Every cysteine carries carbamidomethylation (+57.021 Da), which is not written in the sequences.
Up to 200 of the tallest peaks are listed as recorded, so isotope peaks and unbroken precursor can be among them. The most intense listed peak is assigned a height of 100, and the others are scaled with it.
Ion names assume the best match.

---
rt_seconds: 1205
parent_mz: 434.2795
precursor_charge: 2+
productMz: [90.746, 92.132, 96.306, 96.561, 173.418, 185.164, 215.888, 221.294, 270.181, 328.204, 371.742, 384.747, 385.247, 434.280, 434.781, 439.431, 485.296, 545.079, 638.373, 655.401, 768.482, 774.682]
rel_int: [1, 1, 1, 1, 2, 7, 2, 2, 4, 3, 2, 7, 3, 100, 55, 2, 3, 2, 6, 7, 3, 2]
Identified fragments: y4+ at 485.296; y6+ +GL at 655.401; y6++ at 328.204; y7+ +L at 768.482; y7++ at 384.747; b3+ +VLG at 270.181; y6-NH3+ at 638.373; a2+ at 185.164; prec++ at 434.280; y7++ isotope at 385.247; prec++ isotope at 434.781
Plausible peptides:
  VLGLGRPR, probability 95%
Chemical formula: C38H70N14O9
Share of listed intensity explained: 91%
From protein: FtsX-like permease family protein (FEAC_14960, A0A0D8FUV1)
Location: 944-951
Order not shown by the fragments: G5-R8

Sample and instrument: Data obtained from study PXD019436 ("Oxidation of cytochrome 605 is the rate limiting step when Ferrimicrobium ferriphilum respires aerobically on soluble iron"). Biological source: Ferrimicrobium acidiphilum DSM 19497. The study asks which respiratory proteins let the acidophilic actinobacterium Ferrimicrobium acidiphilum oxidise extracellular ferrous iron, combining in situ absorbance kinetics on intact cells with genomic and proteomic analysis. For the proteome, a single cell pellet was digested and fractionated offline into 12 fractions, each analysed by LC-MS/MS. Sample conditions: strain: DSM 19497; material: cells. Enzymatic digestion was performed using trypsin. Precursors were fragmented using HCD; instrument: Orbitrap Fusion.